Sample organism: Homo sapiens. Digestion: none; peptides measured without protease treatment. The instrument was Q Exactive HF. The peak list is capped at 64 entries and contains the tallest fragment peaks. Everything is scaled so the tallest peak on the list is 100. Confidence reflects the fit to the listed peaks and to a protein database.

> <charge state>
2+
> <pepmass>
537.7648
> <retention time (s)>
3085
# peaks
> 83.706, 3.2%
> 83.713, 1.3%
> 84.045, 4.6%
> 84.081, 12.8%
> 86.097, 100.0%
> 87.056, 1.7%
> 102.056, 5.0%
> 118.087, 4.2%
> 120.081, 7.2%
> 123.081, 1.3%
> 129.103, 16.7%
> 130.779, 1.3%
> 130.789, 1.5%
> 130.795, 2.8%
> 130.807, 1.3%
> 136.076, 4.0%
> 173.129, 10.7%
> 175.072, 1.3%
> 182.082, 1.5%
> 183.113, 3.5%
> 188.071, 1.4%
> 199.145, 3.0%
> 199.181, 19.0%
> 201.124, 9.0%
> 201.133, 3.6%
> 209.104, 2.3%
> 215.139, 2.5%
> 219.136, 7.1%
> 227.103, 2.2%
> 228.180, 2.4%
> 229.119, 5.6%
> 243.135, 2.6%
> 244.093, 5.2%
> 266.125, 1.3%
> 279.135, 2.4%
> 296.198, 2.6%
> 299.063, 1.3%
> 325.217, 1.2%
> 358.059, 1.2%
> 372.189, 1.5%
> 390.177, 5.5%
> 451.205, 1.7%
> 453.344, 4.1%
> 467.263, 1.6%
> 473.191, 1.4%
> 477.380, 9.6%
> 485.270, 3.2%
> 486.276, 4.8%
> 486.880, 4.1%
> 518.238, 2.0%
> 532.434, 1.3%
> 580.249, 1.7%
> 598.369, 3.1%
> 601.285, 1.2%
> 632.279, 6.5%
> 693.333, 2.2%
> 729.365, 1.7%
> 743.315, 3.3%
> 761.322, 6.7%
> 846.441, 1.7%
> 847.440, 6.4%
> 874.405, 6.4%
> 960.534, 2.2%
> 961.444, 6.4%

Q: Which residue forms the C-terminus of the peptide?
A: That is tyrosine (Y).

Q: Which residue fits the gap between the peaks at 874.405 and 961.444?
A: The residue mass of serine (S) is 87.032, which matches the gap of 87.039.

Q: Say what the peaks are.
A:
mz,ion
84.045,imm E-H2O
86.097,imm L/I
87.056,imm N
102.056,imm E
136.076,imm Y
173.129,a2+
182.082,y1+
183.113,b2-H2O+
201.124,b2+
209.104,int(AH)
215.139,int(LE-CO)
243.135,int(LE)
244.093,int(EN)
266.125,int(GAH)
296.198,b3-H2O+
390.177,y3+
518.238,y5+
632.279,y6+
743.315,y7-H2O+
761.322,y7+
874.405,y8+
961.444,y9+

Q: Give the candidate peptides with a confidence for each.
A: LSLENGAHAY 0.99

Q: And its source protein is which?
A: DNA (cytosine-5)-methyltransferase 1 (DNMT1, P26358), residues 90 to 99.

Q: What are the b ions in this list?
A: b2.

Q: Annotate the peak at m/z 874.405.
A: m/z 874.405 = y8+; the last 8 residues (LENGAHAY), charge 1+.

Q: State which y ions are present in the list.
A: y1, y3, y5, y6, y7, y8 and y9.